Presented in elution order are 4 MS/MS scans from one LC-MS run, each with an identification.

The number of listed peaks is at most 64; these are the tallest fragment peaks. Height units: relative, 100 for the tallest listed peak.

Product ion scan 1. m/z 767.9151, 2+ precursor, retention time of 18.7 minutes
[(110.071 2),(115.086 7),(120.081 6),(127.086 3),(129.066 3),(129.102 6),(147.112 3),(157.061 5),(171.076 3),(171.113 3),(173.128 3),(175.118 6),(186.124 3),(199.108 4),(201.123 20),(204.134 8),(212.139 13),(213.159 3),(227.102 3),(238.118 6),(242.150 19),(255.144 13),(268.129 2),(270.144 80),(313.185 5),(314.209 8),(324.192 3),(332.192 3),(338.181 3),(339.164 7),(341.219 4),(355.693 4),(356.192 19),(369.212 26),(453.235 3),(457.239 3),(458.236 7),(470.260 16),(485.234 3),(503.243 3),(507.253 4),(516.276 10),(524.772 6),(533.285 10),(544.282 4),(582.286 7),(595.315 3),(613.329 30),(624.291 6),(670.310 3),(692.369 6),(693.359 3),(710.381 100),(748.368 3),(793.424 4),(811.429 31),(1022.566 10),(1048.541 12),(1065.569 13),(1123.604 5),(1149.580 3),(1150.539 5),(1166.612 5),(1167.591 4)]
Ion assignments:
m/z 147.112: y1
m/z 204.134: y2
m/z 332.192: y3
m/z 516.276: y5
m/z 613.329: y6
m/z 710.381: y7
m/z 355.693: y7(2+)
m/z 811.429: y8
m/z 129.102: y1-H2O
m/z 186.124: y2-H2O
m/z 595.315: y6-H2O
m/z 692.369: y7-H2O
m/z 693.359: y7-NH3
m/z 793.424: y8-H2O
m/z 507.253: int PPPSQ
Proposed peptide: [+43.0058]-NIVTPRTPPPSQGK, 90%
Molecular formula: C66H111N21O21
Mass error: -7.0 ppm
Matched intensity: 34%
Source protein: Myelin basic protein (MBP, P02686)
Species: Homo sapiens
Measured neutral mass: 1533.816 Da

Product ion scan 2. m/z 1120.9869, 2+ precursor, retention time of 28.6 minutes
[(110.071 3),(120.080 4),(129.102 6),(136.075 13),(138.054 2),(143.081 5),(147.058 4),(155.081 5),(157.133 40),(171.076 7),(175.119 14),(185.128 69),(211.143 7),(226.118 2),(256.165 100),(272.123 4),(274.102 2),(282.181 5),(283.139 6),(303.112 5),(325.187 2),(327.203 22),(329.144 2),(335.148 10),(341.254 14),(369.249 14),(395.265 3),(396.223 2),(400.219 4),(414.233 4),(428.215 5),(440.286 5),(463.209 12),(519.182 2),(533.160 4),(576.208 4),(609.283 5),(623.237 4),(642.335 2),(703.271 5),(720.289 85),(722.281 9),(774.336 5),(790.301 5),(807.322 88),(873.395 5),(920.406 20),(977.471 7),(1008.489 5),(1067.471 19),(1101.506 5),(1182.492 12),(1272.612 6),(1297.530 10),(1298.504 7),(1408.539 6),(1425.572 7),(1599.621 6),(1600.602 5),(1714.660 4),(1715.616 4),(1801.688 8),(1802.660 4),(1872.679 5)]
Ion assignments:
m/z 175.119: y1
m/z 335.148: y2
m/z 463.209: y4
m/z 623.237: y5
m/z 720.289: y6
m/z 807.322: y7
m/z 920.406: y8
m/z 1067.471: y9
m/z 1182.492: y10
m/z 1297.530: y11
m/z 1425.572: y12
m/z 703.271: y6-NH3
m/z 790.301: y7-NH3
m/z 1408.539: y12-NH3
m/z 256.165: int AIA
m/z 274.102: int ASD
m/z 369.249: int IAIA
m/z 120.080: immonium F
Proposed peptide: [+43.0058]-AIAIASDMQDDFISPC[+57.0215]GAC[+57.0215]R, 99%
Molecular formula: C91H145N27O33S3
Mass error: -3.0 ppm
Matched intensity: 55%
Source protein: Cytidine deaminase (CDA, P32320)
Species: Homo sapiens
Measured neutral mass: 2239.959 Da

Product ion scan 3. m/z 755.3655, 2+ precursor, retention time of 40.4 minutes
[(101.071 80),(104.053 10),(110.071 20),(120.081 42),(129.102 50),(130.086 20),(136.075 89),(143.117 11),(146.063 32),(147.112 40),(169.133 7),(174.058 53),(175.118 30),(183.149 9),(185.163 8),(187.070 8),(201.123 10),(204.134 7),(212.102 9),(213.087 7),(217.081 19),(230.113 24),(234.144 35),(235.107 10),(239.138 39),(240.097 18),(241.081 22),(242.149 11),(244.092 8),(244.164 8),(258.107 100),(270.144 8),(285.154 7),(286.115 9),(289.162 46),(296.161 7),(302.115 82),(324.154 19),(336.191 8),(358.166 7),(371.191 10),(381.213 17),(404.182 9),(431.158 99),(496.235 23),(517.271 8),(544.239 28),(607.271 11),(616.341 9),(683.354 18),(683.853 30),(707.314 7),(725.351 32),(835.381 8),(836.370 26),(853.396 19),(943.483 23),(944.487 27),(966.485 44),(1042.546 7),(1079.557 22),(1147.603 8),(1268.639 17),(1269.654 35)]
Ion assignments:
m/z 147.112: y1
m/z 234.144: y2
m/z 381.213: y3
m/z 496.235: y4
m/z 725.351: y6
m/z 853.396: y7
m/z 966.485: y8
m/z 1079.557: y9
m/z 174.058: b1
m/z 302.115: b2
m/z 431.158: b3
m/z 544.239: b4
m/z 129.102: y1-H2O
m/z 130.086: y1-NH3
m/z 607.271: y5-NH3
m/z 835.381: y7-H2O
m/z 836.370: y7-NH3
m/z 146.063: a1
m/z 212.102: int QT-H2O
m/z 230.113: int QT
m/z 235.107: int FS
m/z 240.097: int QE-H2O
m/z 242.149: int LQ
m/z 244.092: int QD
m/z 258.107: int QE
m/z 371.191: int QEL
m/z 101.071: immonium Q
m/z 104.053: immonium M
m/z 120.081: immonium F
Proposed peptide: [+42.0106]-MQELLQTQDFSK, 99%
Molecular formula: C65H104N16O23S
Mass error: -1.1 ppm
Matched intensity: 62%
Source protein: EH domain-containing protein 1 (EHD1, Q9H4M9)
Species: Homo sapiens
Measured neutral mass: 1508.716 Da

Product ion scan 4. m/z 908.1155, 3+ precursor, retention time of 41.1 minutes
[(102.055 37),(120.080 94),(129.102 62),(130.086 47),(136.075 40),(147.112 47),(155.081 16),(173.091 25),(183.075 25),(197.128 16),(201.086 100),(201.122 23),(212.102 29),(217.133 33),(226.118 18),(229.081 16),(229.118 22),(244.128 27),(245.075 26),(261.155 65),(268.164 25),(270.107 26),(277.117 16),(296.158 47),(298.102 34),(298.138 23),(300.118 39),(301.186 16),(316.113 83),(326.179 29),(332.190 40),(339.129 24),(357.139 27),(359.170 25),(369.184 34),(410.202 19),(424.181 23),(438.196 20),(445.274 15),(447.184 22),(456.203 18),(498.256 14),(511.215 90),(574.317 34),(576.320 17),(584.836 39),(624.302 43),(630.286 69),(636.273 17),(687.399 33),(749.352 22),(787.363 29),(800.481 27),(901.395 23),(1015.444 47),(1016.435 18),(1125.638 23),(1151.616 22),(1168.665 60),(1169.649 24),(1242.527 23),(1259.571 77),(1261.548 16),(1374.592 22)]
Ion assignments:
m/z 147.112: y1
m/z 261.155: y2
m/z 332.190: y3
m/z 445.274: y4
m/z 574.317: y5
m/z 687.399: y6
m/z 800.481: y7
m/z 1168.665: y10
m/z 584.836: y10(2+)
m/z 201.086: b2
m/z 129.102: y1-H2O
m/z 130.086: y1-NH3
m/z 244.128: y2-NH3
m/z 576.320: y10-NH3(2+)
m/z 183.075: b2-H2O
m/z 270.107: b3-H2O
m/z 357.139: b4-H2O
m/z 456.203: b5-H2O
m/z 102.055: a1
m/z 173.091: a2
m/z 369.184: int PN[+0.9840]R
m/z 120.080: immonium F
Proposed peptide: EASSVSDFNQNFEVPN[+0.9840]RIIEIANK, 90%
Molecular formula: C118H184N32O42
Mass error: +0.0 ppm
Matched intensity: 42%
Source protein: Myeloid cell nuclear differentiation antigen (MNDA, P41218)
Species: Homo sapiens
Measured neutral mass: 2721.325 Da

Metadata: The biological material was derived from Homo sapiens. Proteins were digested with trypsin. MS/MS fragmentation: HCD.